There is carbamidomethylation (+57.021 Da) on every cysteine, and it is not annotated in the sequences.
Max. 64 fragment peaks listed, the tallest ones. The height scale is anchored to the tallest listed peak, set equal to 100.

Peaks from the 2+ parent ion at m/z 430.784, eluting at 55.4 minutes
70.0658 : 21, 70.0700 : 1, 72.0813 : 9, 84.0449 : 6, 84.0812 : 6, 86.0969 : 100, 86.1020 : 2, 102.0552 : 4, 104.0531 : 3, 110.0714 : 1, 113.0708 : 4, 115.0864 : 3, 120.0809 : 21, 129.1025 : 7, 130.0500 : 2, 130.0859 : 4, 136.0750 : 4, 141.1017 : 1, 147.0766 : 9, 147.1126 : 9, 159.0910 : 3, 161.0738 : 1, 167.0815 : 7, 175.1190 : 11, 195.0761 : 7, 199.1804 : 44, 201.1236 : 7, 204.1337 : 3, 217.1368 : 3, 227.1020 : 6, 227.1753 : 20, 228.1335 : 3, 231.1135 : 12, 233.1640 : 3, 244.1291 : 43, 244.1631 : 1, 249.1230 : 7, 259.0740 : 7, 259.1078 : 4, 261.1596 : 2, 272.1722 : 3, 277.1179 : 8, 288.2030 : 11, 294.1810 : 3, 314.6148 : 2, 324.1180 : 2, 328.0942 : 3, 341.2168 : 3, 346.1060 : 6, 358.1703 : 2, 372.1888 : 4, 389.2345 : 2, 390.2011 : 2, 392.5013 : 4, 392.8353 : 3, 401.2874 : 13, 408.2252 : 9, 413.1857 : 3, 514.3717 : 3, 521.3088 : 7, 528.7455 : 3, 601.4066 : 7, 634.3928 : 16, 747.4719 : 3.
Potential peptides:
1. LLLLGGFK | very strong
Modified residues: none | Calculated monoisotopic mass: 859.5531 Da | Explained intensity: 48% | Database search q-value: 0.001 | Protein match: Pentatricopeptide repeat-containing protein (PSYICH_LOCUS9071, A0A9P0CXM7) | Residues: 390-397 | Species: Psylliodes chrysocephalus | Precursor neutral mass: 859.553 Da | Stretches of unproven order: none
Explained peaks:
* 84.08 = K-NH3 immonium
* 86.10 = L/I immonium
* 120.08 = F immonium
* 129.10 = y1-H2O
* 130.09 = y1-NH3
* 147.11 = y1
* 199.18 = a2
* 227.18 = b2
* 228.13 = int(LGG)
* 261.16 = y5 2+
* 294.18 = y2
* 341.22 = int(LLGG)
* 408.23 = y4
* 521.31 = y5
* 634.39 = y6
* 747.47 = y7

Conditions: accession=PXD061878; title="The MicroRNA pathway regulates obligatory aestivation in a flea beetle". This one is from Psylliodes chrysocephalus. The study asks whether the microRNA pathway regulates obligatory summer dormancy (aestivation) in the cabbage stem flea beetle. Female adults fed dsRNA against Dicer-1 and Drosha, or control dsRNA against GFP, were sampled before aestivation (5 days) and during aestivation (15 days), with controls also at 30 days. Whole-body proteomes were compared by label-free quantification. Sample conditions: material: whole body, adult females (pool of 4). The digesting enzyme was trypsin. How were the spectra acquired? On Q Exactive, using HCD.